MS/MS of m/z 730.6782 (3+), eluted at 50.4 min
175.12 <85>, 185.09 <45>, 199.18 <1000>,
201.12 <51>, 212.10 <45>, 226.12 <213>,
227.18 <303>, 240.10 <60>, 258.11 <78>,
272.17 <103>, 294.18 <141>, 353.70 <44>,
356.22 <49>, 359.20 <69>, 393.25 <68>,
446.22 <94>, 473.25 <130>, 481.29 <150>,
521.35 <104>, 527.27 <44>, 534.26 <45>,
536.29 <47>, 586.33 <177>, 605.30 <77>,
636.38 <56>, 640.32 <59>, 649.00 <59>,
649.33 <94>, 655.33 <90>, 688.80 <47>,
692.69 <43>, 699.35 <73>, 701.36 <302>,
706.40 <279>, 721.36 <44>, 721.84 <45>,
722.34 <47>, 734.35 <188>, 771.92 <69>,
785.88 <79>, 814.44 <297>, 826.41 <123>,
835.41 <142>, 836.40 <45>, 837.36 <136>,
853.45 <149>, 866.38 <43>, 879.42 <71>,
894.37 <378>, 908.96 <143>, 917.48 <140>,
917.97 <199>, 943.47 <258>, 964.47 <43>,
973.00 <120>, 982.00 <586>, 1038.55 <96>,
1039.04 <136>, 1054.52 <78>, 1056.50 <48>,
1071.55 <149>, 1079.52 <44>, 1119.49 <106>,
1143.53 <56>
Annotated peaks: 175.12 (y1 +R), 272.17 (y2 +P), 359.20 (y3 +S), 473.25 (y4 +N), 586.33 (y5 +L), 701.36 (y6 +D), 814.44 (y7 +L), 1071.55 (y9 +QE), 534.26 (b4), 605.30 (b5 +A), 734.35 (b6 +E), 837.36 (b7 +C), 894.37 (b8 +G), 1119.49 (b10 +PQ), 688.80 (b12++ +QE), 1054.52 (y9-NH3), 527.27 (y9-H2O++), 640.32 (y11-NH3++), 866.38 (a8)
ID: YRDVAECGPQQELDLNSPR
Est. probability: 99%
Mass error: -2.0 ppm; Bond coverage: 13 of 18; Species: Homo sapiens; Neutral mass: 2189.013 Da; Order not shown by the fragments: Y1-V4, P9-Q10, Q11-E12
Probably mixed in: QRPVPQPSSASLDEYTLM[+15.9949]R, 3+, precursor 731.03. Ions: 481.29 (b4), 536.29 (y4), 699.35 (y5), 706.40 (b6), 1056.50 (y8), 1143.53 (y9)

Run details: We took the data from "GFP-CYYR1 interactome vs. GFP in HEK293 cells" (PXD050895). Biological source: Homo sapiens. Recorded for this sample: strain: HEK293; material: cell lysate; extract: GFP-Trap affinity pull-down. Protease: trypsin. Data were collected with HCD fragmentation on Q Exactive HF-X.